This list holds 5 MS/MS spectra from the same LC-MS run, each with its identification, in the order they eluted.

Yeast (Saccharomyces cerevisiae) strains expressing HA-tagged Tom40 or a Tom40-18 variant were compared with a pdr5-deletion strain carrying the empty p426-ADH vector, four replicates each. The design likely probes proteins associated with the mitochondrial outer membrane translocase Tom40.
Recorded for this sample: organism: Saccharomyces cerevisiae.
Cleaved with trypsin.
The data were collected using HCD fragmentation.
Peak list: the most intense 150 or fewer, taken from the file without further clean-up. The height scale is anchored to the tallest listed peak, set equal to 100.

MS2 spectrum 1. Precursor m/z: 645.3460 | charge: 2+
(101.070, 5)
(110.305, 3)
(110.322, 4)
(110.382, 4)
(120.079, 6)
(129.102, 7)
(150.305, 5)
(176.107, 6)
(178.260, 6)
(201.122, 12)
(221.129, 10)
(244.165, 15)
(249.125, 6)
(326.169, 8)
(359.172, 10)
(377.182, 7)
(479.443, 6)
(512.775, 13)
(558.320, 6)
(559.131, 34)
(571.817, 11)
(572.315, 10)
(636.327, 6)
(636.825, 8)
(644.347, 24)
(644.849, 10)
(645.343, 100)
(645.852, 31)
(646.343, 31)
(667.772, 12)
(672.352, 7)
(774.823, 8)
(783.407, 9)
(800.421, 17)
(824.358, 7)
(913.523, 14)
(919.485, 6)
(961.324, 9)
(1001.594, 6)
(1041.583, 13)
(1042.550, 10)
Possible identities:
1. FTQLQNGEKPK: very high, 99%
Modified residues: none | Formula: C57H92N16O18 | Bond coverage: 6 of 10 | Observed mass: 1288.677 Da | Cleavage: one end was not made by the enzyme
What each peak is:
mz,ion
244.165,y2
558.320,y5
800.421,y7
913.523,y8
1041.583,y9
571.817,y10++
249.125,b2
377.182,b3
129.102,y1-H2O
783.407,y7-NH3
512.775,y9-NH3++
359.172,b3-H2O
221.129,a2
636.825,parent-NH3++
101.070,Q immonium
120.079,F immonium
572.315,y10++ 13C

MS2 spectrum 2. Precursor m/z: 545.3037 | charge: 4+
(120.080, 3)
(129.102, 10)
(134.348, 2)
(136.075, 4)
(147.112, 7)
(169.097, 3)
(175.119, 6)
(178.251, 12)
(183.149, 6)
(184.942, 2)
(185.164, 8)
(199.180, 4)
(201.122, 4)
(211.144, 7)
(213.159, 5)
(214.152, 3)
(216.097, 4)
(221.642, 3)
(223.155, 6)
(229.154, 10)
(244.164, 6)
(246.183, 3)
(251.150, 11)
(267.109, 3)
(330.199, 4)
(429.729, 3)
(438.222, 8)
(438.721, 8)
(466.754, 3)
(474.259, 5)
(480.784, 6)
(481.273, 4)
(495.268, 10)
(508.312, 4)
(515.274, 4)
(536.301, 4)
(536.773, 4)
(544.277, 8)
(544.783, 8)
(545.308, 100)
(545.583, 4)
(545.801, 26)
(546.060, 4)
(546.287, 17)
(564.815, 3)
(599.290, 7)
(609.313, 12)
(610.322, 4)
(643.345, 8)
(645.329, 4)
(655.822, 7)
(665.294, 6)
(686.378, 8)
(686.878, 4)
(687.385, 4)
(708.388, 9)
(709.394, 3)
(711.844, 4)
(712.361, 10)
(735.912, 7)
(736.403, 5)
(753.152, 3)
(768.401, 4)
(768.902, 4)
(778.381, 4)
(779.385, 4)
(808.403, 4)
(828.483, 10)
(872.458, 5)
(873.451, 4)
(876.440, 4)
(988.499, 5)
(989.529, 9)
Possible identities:
1. HLPFNVVN[+0.9840]KDGKPAVEVSVK: high, 90%
Modified residues: deamidation on N8 | Formula: C99H160N26O29 | Bond coverage: 9 of 19 | Observed mass: 2177.186 Da
What each peak is:
mz,ion
147.112,y1
246.183,y2
828.483,y8
564.815,y11++
686.378,y13++
735.912,y14++
643.345,y18+++
251.150,b2
495.268,b4
609.313,b5
708.388,b6
129.102,y1-H2O
229.154,y2-NH3
223.155,a2
120.080,F immonium
610.322,b5 13C
686.878,y13++ 13C
687.385,y13++ 13C2
709.394,b6 13C

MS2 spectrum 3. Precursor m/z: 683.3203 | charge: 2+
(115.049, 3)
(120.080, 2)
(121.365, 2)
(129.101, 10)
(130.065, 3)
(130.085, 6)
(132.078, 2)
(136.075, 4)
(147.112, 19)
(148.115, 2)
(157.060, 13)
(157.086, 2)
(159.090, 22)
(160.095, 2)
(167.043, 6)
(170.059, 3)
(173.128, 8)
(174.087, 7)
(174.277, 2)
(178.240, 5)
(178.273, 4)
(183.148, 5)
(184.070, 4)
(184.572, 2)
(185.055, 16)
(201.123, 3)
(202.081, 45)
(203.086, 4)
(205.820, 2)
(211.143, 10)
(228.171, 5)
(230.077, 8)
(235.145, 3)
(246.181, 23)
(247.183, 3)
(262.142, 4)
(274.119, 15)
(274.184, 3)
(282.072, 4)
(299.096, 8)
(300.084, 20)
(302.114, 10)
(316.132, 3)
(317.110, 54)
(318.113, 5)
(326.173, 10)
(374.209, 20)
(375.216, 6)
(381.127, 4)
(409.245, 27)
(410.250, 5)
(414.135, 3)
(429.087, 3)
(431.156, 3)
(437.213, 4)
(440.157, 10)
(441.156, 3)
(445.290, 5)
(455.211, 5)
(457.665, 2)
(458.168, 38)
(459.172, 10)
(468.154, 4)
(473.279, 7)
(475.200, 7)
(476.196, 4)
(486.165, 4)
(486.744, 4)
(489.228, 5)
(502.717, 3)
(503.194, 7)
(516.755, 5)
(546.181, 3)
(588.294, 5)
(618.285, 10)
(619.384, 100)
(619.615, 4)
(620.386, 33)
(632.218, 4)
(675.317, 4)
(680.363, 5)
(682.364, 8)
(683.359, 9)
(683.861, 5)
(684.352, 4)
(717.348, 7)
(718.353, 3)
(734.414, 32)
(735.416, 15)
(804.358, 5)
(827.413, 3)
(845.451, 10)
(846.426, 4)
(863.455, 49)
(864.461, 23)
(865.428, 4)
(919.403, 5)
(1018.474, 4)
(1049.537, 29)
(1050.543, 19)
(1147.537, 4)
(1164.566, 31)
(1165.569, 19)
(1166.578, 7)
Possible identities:
1. SNDWEDPLYVK: very high, 99%
Modified residues: none | Formula: C62H88N14O21 | Bond coverage: 8 of 10 | Observed mass: 1364.626 Da | Cleavage: one end was not made by the enzyme
What each peak is:
mz,ion
147.112,y1
246.181,y2
409.245,y3
619.384,y5
734.414,y6
863.455,y7
1049.537,y8
1164.566,y9
202.081,b2
317.110,b3
503.194,b4
129.101,y1-H2O
130.085,y1-NH3
228.171,y2-H2O
845.451,y7-H2O
846.426,y7-NH3
516.755,y8-NH3++
1147.537,y9-NH3
184.070,b2-H2O
185.055,b2-NH3
299.096,b3-H2O
300.084,b3-NH3
486.165,b4-NH3
174.087,a2
183.148,internal-PL-CO
211.143,internal-PL
230.077,internal-ND
274.119,internal-DW-CO
302.114,internal-DW
316.132,internal-WE
326.173,internal-DPL
374.209,internal-PLY
431.156,internal-DWE
473.279,internal-PLYV
136.075,Y immonium
159.090,W immonium
148.115,y1 13C
160.095,W immonium 13C
203.086,b2 13C
247.183,y2 13C
318.113,b3 13C
375.216,internal-PLY 13C
410.250,y3 13C
620.386,y5 13C
735.416,y6 13C
864.461,y7 13C
1050.543,y8 13C
1165.569,y9 13C
1166.578,y9 13C2

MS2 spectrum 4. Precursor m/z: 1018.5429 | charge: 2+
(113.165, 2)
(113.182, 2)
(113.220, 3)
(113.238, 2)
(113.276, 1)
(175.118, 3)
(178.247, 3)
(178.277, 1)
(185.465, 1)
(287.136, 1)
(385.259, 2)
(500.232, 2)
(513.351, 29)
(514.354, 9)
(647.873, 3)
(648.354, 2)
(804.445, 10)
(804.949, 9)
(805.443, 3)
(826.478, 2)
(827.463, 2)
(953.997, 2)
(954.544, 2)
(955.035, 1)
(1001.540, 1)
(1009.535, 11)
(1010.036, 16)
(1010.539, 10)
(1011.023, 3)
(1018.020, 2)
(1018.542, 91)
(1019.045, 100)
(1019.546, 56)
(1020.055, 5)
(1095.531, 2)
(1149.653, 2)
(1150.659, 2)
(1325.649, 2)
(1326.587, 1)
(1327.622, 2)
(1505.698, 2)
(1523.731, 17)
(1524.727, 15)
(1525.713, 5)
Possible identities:
1. EAIDAIEQPSRPTDKPLR: high, 90%
Modified residues: none | Formula: C87H146N26O30 | Bond coverage: 7 of 17 | Observed mass: 2035.071 Da | Cleavage: one end was not made by the enzyme
What each peak is:
mz,ion
175.118,y1
385.259,y3
513.351,y4
826.478,y7
647.873,y11++
804.445,y14++
500.232,b5
1523.731,b14
1009.535,parent-H2O++
1010.036,parent-NH3++
1018.542,parent++
514.354,y4 13C
804.949,y14++ 13C
1010.539,parent-NH3++ 13C
1019.045,parent++ 13C
1019.546,parent++ 13C2
1020.055,parent++ 13C3
1524.727,b14 13C

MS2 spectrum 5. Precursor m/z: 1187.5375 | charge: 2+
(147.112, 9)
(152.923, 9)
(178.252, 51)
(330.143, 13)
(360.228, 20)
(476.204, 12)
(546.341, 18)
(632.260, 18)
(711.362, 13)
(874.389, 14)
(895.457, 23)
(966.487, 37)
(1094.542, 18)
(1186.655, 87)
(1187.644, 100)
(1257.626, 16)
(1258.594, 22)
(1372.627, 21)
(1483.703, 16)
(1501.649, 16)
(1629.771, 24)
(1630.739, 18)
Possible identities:
1. PTMC[+71.0371]QLEQDYQASDFSVNVK: high, 90%
Observed mass: 2373.060 Da
What each peak is:
mz,ion
147.112,y1
360.228,y3
895.457,y8
966.487,y9
1094.542,y10
1257.626,y11
1372.627,y12
1629.771,y14
330.143,b3
632.260,b5
874.389,b7
1483.703,y13-NH3